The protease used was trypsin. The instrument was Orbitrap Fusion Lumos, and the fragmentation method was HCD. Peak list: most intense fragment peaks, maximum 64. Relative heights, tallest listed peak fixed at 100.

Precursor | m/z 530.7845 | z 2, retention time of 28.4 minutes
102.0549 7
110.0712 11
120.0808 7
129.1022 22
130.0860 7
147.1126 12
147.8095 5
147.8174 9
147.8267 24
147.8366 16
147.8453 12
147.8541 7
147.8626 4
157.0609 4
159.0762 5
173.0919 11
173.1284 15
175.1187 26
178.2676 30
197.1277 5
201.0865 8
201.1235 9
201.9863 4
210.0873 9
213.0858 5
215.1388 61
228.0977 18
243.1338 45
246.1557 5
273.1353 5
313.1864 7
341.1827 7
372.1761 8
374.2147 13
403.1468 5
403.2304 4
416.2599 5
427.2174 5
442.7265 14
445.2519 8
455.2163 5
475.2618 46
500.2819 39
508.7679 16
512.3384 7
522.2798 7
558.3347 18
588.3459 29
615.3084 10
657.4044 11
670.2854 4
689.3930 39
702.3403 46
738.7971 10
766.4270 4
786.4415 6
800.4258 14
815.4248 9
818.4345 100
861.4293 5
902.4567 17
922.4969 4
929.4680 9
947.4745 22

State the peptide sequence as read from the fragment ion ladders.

The 2+ precursor ion, m/z 530.7845, has neutral mass 1059.554 Da.

We read the y series from the C-terminus, starting from water plus a proton (19.018):
y1 175.1187: +156.1009 = R
y2 246.1557: +71.0370 = A
y3 374.2147: +128.0590 = Q
y4 475.2618: +101.0471 = T
y5 588.3459: +113.0841 = L/I
y6 689.3930: +101.0471 = T
y7 818.4345: +129.0415 = E
y8 947.4745: +129.0400 = E
Between the last y ion and the whole peptide (MH+): 113.09 = L/I

b ladder as read from the N-terminus, with a proton (1.007) as the base:
b2 243.1338: +242.1265 = a gap that fits E + L/I, or K + N (order open)
b3 372.1761: +129.0423 = E

Record: peptide LEETITQAR, matched; mass 1059.556 Da, calculated. The masses do not tell L from I, so that choice is not read from the ladders.

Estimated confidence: 0.99
Identified fragments: y1 +R at 175.12, y2 +A at 246.16, y3 +Q at 374.21, y4 +T at 475.26, y5 +I at 588.35, y6 +T at 689.39, y7 +E at 818.43, y8 +E at 947.47, b2 +LE at 243.13, b3 +E at 372.18, y7-H2O at 800.43, y8-H2O at 929.47, b4-H2O at 455.22, a2 at 215.14, immonium E at 102.05